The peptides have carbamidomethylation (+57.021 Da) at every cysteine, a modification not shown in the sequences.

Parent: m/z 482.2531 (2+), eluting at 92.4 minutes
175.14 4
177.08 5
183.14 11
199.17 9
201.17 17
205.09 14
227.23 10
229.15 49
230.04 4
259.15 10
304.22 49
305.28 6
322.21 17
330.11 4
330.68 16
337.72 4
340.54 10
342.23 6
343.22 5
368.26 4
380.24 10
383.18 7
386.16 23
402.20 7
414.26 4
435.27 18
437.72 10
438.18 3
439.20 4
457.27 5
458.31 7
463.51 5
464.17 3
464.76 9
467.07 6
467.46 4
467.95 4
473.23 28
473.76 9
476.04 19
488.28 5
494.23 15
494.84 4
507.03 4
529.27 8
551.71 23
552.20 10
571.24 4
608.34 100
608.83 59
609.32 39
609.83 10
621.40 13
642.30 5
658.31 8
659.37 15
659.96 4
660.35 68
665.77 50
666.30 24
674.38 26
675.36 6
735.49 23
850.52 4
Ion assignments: y1 (175.14); y2 (322.21); y3 (435.27); y4 (621.40); y5 (735.49); y5^2 (368.26); y6 (850.52); b2 (229.15); b3 (343.22); b4 (529.27); b5 (642.30); y2-H2O (304.22); a2 (201.17); precursor-H2O^2 (473.23)
Match: LDNWLFR (secure)
Mods: none; Monoisotopic mass: 962.4974 Da; Precursor mass error: -6.0 ppm; Explained intensity: 25%; Bond coverage: 6 of 6; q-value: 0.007; Species: Prymnesium parvum; Order taken from the database: none

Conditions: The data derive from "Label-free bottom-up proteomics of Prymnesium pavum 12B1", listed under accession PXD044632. The sample analysed here came from Prymnesium parvum. Sample conditions: strain: 12B1; material: lyophilized cell pellet; extract: tryptic peptides (urea/SDS lysate). Digestion of the proteins employed trypsin. The mass spectrometer used was Orbitrap Fusion, with CID as the fragmentation method. Fragment tolerance: 0.5 m/z.